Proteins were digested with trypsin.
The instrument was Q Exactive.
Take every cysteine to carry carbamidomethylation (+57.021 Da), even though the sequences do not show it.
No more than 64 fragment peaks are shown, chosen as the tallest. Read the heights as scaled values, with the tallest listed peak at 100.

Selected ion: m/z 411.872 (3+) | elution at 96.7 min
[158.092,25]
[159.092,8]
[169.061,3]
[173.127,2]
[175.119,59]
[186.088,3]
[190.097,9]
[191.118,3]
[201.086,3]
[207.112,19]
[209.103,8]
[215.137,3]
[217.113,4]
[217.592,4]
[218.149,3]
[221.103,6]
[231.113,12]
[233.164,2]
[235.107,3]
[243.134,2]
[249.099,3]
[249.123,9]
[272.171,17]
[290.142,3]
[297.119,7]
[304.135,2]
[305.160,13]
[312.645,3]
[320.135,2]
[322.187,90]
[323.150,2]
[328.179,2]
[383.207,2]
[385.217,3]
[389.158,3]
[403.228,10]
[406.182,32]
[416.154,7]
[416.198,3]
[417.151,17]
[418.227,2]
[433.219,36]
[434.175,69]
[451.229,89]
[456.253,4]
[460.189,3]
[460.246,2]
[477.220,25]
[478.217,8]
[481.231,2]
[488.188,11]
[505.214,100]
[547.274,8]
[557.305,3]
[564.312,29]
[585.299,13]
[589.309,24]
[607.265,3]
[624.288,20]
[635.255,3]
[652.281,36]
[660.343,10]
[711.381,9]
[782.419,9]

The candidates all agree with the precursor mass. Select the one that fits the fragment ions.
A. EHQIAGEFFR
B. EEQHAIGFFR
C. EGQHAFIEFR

C fits best. Matching the b and y ions to the spectrum gives 3 for A, 2 for B and 7 for C.

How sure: secure, 99%
Annotation: 175.119: y1, 322.187: y2, 451.229: y3, 564.312: y4, 711.381: y5, 782.419: y6, 460.246: y7²⁺, 158.092: y1-NH3, 305.160: y2-NH3, 433.219: y3-H2O, 217.113: y3-H2O²⁺, 169.061: b2-H2O, 297.119: b3-H2O, 434.175: b4-H2O, 217.592: b4-H2O²⁺, 505.214: b5-H2O, 652.281: b6-H2O, 186.088: int(GQ), 209.103: int(HA), 215.137: int(IE-CO), 243.134: int(IE)